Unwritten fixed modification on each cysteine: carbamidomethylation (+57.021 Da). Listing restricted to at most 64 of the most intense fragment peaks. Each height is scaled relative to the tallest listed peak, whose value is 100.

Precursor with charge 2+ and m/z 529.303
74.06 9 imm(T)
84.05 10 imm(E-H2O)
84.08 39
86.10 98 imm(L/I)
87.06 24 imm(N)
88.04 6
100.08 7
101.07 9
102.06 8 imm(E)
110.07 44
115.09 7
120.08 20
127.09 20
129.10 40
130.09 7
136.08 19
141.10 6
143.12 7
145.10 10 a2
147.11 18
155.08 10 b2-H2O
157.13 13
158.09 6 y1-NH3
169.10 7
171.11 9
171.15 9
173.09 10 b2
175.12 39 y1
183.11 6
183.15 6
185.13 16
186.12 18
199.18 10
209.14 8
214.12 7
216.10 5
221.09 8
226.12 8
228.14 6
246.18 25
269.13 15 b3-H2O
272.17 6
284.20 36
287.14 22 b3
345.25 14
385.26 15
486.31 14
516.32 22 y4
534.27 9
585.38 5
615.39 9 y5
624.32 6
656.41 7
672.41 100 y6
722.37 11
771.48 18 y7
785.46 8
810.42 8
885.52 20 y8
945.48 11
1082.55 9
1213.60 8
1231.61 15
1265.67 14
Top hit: ATNVGVVIER
ID confidence: very strong, 99%
PTMs: none
Molecular formula: C45H80N14O15
Calculated mass: 1056.5928 Da
Matched intensity: 42%
Bond coverage: 6 of 9
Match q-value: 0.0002
Protein match: 7,8-dihydroneopterin aldolase (folB, A0A7H8UE74)
Neutral mass: 1056.591 Da

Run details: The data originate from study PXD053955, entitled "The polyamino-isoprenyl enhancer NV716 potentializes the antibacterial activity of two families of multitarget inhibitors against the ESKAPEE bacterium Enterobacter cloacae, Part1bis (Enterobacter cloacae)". The sample was obtained from Enterobacter cloacae. Experimental condition: strain: ATCC 23355; material: cell lysate; extract: streptavidin enrichment of click-labelled proteins. Cleavage enzyme: trypsin. The peptides were measured on Q Exactive Plus. The software merged each recognised isotope cluster into one peak at charge 1.